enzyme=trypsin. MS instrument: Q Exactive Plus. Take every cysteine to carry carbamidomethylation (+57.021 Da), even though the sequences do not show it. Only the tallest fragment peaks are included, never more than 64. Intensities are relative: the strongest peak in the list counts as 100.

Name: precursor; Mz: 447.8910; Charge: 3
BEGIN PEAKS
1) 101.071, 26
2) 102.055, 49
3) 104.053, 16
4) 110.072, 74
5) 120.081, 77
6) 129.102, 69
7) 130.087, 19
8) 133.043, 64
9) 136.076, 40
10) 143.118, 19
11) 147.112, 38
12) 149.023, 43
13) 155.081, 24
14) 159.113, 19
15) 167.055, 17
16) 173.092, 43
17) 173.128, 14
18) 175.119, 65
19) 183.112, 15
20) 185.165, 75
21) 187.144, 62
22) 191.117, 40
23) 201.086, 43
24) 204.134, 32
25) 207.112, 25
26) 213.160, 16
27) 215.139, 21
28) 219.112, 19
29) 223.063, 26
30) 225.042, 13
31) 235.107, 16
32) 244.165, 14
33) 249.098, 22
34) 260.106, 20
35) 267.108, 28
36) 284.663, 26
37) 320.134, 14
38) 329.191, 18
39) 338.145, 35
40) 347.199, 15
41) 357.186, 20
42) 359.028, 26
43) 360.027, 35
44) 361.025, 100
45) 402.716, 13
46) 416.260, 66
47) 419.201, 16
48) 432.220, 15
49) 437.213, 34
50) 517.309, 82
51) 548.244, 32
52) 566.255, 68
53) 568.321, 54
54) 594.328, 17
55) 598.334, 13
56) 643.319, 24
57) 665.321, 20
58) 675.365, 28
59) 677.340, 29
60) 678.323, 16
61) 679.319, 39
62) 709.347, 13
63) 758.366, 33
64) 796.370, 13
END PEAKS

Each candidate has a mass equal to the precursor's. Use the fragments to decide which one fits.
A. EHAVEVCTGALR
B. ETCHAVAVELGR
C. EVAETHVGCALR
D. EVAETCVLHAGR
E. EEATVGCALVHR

A, which is EHAVEVCTGALR. Series b and y, matched ions: 10 for A, 1 for B, 2 for C, 1 for D and 1 for E.

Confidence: firm, 99%
Matched peaks: a1 = 102.055; immonium H = 110.072; immonium C(cam) = 133.043; y1 = 175.119; b4 2+ = 219.112; b2-H2O = 249.098; b2 = 267.108; b3-H2O = 320.134; b3 = 338.145; y4 = 416.260; b4-H2O = 419.201; b4 = 437.213; y5 = 517.309; b5-H2O = 548.244; b5 = 566.255; b6 = 665.321; y6 = 677.340